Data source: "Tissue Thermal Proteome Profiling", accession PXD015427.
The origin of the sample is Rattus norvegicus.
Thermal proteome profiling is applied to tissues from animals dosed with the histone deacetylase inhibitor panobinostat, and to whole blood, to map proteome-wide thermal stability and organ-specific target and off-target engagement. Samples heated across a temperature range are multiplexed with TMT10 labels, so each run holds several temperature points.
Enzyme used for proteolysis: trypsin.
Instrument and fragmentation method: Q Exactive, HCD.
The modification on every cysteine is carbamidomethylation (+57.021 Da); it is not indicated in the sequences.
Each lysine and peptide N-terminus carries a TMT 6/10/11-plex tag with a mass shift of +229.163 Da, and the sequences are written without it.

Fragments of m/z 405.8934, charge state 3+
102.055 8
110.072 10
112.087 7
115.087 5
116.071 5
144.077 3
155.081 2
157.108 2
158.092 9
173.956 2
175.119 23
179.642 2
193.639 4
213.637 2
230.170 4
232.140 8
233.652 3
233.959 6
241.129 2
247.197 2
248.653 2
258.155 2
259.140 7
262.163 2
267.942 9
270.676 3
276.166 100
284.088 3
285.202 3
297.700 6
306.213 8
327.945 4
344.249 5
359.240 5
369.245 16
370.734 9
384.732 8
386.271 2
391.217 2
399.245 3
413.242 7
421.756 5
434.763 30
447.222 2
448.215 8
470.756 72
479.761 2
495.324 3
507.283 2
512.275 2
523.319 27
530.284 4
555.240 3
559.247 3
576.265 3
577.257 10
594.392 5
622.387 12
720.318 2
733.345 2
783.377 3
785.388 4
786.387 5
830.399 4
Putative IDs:
#1 RPGVEGDTR: 0.99
Modifications: only the fixed ones
Formula: C47[13C]4H87N16[15N]O17
Calculated mass: 1214.6570 Da
Matched intensity: 64%
Backbone bonds with an ion: 8 of 8
Observed mass: 1214.658 Da
Specificity: one end was not made by the enzyme
Order not shown by the fragments: none
Assignments:
- imm(E), 102.055
- imm(R-17), 112.087
- int PG, 155.081
- y1-18, 157.108
- y1-17, 158.092
- y1, 175.119
- b1^2+, 193.639
- tag ion, 230.170
- b2-17^2+, 233.652
- y2-18, 258.155
- y2-17, 259.140
- b3-17^2+, 262.163
- b3^2+, 270.676
- y2, 276.166
- b5^2+, 384.732
- b1, 386.271
- b6^2+, 413.242
- y4, 448.215
- b7^2+, 470.756
- b8-18^2+, 512.275
- b3-17, 523.319
- int PGVEGD, 555.240
- y5-18, 559.247
- y5, 577.257
- b4-17, 622.387
- y7, 733.345
- y8, 830.399